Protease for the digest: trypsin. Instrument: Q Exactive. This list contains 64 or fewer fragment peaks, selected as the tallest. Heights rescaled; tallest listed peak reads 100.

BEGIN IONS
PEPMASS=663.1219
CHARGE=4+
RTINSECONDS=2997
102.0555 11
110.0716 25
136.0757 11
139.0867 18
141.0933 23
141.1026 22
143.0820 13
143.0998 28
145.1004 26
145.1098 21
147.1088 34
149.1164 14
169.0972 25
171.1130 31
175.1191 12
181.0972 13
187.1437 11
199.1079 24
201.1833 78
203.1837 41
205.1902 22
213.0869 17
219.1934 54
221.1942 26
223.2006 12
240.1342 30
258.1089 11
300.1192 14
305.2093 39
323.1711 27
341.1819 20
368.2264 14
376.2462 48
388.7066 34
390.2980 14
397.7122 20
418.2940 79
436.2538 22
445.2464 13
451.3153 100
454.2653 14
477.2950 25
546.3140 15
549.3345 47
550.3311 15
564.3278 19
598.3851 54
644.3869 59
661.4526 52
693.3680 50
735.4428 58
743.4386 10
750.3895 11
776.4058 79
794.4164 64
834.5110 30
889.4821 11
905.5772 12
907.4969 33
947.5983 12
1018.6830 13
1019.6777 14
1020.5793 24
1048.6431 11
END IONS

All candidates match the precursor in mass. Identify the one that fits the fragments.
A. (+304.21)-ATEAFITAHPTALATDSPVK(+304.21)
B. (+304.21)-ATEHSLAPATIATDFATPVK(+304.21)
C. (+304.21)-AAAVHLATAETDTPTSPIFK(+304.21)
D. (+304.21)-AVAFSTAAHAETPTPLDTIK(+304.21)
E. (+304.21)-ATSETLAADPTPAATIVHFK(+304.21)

(E)

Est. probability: 99%
Peaks accounted for: 451.32 (y1), 598.39 (y2), 735.44 (y3), 368.23 (y3^2+), 834.51 (y4), 947.60 (y5), 1048.64 (y6), 644.39 (y9^2+), 743.44 (y11^2+), 376.25 (b1), 477.30 (b2), 564.33 (b3), 693.37 (b4), 794.42 (b5), 907.50 (b6), 546.31 (b3-H2O), 776.41 (b5-H2O), 889.48 (b6-H2O), 240.13 (internal PAA), 258.11 (internal AAD), 341.18 (internal TPAA), 454.27 (internal PAATI), 102.06 (immonium E), 110.07 (immonium H), 305.21 (cleaved tag)